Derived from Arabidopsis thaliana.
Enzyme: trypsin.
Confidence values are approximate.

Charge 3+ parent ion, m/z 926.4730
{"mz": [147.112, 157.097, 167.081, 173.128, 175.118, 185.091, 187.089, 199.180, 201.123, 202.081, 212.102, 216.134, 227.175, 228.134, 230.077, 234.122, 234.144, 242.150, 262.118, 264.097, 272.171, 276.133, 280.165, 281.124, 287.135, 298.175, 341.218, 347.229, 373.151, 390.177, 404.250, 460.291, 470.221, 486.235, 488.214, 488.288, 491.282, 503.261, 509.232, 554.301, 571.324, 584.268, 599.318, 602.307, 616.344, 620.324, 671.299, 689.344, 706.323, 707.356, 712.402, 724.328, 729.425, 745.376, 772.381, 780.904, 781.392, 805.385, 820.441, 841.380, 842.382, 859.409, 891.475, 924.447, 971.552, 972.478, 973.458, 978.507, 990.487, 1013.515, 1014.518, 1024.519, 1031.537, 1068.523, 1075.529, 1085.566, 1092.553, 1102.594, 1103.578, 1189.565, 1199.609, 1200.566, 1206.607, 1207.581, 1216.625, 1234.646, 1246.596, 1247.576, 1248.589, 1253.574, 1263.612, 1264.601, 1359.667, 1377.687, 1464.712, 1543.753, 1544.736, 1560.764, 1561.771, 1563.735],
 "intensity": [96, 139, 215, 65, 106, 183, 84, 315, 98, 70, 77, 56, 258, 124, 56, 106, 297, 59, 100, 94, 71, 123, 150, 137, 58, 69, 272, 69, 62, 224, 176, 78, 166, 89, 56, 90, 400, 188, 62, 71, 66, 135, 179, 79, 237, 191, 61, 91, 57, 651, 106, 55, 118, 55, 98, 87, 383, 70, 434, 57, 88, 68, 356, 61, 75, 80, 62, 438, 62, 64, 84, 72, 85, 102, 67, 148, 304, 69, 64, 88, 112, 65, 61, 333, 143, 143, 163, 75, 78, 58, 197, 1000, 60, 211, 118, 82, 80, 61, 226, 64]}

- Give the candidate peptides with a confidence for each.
  LLNFQLSNTANPSLGN(+0.98)NSALSESGLSK 95%

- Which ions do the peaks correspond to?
  m/z 147.11: y1
m/z 234.14: y2
m/z 347.23: y3
m/z 404.25: y4
m/z 491.28: y5
m/z 620.32: y6
m/z 707.36: y7
m/z 820.44: y8
m/z 891.48: y9
m/z 978.51: y10
m/z 1092.55: y11
m/z 1207.58: y12
m/z 1264.60: y13
m/z 1377.69: y14
m/z 689.34: y14^2
m/z 1464.71: y15
m/z 1561.77: y16
m/z 781.39: y16^2
m/z 924.45: y19^2
m/z 227.18: b2
m/z 341.22: b3
m/z 488.29: b4
m/z 616.34: b5
m/z 729.43: b6
m/z 1031.54: b9
m/z 1102.59: b10
m/z 1216.63: b11
m/z 216.13: y2-H2O
m/z 602.31: y6-H2O
m/z 1075.53: y11-NH3
m/z 1189.57: y12-H2O
m/z 1246.60: y13-H2O
m/z 1247.58: y13-NH3
m/z 1359.67: y14-H2O
m/z 1543.75: y16-H2O
m/z 1544.74: y16-NH3
m/z 772.38: y16-H2O^2
m/z 972.48: y20-H2O^2
m/z 599.32: b5-NH3
m/z 712.40: b6-NH3
m/z 1014.52: b9-NH3
m/z 1085.57: b10-NH3
m/z 1199.61: b11-NH3
m/z 199.18: a2
m/z 460.29: a4
m/z 157.10: PS-CO internal
m/z 167.08: PS-H2O internal
m/z 173.13: LS-CO internal
m/z 185.09: PS internal
m/z 201.12: LS internal
m/z 202.08: SN internal
m/z 212.10: NP internal
m/z 228.13: LN internal
m/z 230.08: N(+0.98)N internal
m/z 234.12: NF-CO internal
m/z 242.15: QL internal
m/z 262.12: NF internal
m/z 276.13: FQ internal
m/z 280.17: PSL-H2O internal
m/z 287.14: NTA internal
m/z 298.18: PSL internal
m/z 390.18: NFQ internal
m/z 470.22: PSLGN(+0.98) internal
m/z 503.26: LNFQ internal
m/z 584.27: PSLGN(+0.98)N internal
m/z 1248.59: y13-NH3 iso1

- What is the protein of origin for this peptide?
  Transducin/WD40 repeat-like superfamily protein (TWD40-2, F4KIH8), residues 430 to 456 (other genes whose proteins hold it: 6).

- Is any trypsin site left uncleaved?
  No site was missed.

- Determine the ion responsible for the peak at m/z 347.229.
  m/z 347.229 is y3: the last 3 residues (LSK), charge 1+.